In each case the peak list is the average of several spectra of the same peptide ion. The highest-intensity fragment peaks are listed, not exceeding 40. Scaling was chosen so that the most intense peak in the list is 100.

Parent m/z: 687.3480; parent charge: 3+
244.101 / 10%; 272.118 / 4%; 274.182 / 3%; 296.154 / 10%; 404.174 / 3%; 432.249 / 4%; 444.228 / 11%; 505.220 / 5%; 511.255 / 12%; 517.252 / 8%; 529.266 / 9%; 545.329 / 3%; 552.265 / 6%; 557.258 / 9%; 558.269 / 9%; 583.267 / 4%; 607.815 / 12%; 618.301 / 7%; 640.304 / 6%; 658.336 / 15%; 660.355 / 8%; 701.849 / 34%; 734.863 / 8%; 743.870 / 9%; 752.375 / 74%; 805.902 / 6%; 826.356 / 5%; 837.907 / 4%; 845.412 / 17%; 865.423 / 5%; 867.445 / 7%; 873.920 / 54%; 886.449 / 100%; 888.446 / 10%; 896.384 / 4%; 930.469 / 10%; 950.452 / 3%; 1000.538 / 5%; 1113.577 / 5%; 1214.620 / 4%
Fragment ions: 432.25 (y3), 545.33 (y4), 660.36 (y5), 886.45 (y7), 1113.58 (y9), 1214.62 (y10), 607.82 (y10++), 658.34 (y11++), 701.85 (y12++), 752.38 (y13++), 845.41 (y14++), 873.92 (y15++), 930.47 (y16++), 557.26 (b5), 743.87 (y13-NH3++), 865.42 (y15-NH3++), 296.15 (b3-H2O), 640.30 (b6-H2O), 529.27 (a5), 244.10 (GW internal), 404.17 (STTN internal)
Top hit: EALGWTSTTNLPEDLKER (prob. 99%)
Modifications: none; Order not fixed by the main ion series: E1-A2, N10-L11, P12-E13, K16-R18

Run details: Sample source (organism): Zea mays. Spectra were acquired by CID fragmentation.